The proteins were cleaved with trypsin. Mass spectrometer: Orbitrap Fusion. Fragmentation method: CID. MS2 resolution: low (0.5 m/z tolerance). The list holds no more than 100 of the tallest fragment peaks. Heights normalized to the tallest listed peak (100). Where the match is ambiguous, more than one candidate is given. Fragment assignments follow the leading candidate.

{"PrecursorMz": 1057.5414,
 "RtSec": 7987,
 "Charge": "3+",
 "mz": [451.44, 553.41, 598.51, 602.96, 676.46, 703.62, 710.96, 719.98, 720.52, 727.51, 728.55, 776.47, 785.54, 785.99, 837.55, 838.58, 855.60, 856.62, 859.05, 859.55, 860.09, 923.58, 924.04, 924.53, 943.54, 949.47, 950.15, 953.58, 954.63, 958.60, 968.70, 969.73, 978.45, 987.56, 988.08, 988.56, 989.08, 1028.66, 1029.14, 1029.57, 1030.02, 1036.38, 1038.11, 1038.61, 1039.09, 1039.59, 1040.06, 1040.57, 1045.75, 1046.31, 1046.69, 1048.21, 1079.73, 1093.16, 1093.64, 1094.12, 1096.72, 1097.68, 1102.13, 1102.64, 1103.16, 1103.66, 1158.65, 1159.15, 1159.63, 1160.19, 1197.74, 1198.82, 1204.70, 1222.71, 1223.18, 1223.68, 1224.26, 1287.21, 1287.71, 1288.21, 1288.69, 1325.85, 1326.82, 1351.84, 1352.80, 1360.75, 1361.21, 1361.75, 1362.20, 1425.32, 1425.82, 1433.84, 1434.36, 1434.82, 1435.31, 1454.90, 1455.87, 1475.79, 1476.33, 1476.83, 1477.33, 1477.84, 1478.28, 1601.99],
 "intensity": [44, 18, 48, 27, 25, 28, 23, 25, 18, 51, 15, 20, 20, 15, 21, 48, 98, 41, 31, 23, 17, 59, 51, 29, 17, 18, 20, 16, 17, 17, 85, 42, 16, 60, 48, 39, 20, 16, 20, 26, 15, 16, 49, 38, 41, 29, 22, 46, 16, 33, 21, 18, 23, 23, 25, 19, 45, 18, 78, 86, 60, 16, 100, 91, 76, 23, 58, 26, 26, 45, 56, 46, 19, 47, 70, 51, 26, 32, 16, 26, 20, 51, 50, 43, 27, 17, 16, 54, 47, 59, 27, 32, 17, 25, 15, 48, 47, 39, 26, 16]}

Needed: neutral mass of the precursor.
The value is 3169.602 Da, the product of (m/z − 1.00728) and 3.

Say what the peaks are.
y1 +K[iTRAQ8plex] 451.44
y2 +F 598.51
y3 +E 727.51
y4 +Q 855.60
y5 +I 968.70
y6 +Q 1096.72
y7 +T 1197.74
y8 +Q 1325.85
y9 +E 1454.90
y10 +F 1601.99
b3 +[iTRAQ8plex]-RLE 703.62
b8²⁺ 553.41
b9 +V 1204.70
b9²⁺ 602.96
b10 +F 1351.84
b10²⁺ 676.46
b11²⁺ +S 719.98
b12²⁺ +M 785.54
b13²⁺ +F 859.05
b14²⁺ +E 923.58
b15²⁺ +Q 987.56
b16²⁺ +T 1038.11
b17²⁺ +Q 1102.13
b18²⁺ +I 1158.65
b19²⁺ +Q 1222.71
b20²⁺ +E 1287.21
b21²⁺ +F 1360.75
y4-H2O 837.55
y6-NH3 1079.73
b11-H2O²⁺ 710.96
b12-H2O²⁺ 776.47
b16-H2O²⁺ 1029.14
b17-H2O²⁺ 1093.16
y3 M+1 728.55
y4 M+1 856.62
y5 M+1 969.73
y6 M+1 1097.68
y7 M+1 1198.82
y8 M+1 1326.82
b10 M+1 1352.80
y9 M+1 1455.87

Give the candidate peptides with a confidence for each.
[iTRAQ8plex]-RLEGGSSNVFSMFEQTQIQEFK[iTRAQ8plex]
Estimated probability: 99%
Alternative assignments: nothing close

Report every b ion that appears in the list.
b3, b8, b9, b10, b11, b12, b13, b14, b15, b16, b17, b18, b19, b20 and b21.

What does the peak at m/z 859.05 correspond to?
That peak, m/z 859.05, is b13²⁺: the first 13 residues (RLEGGSSNVFSMF), charge 2+.

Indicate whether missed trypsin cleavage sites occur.
Yes, 1: after R1.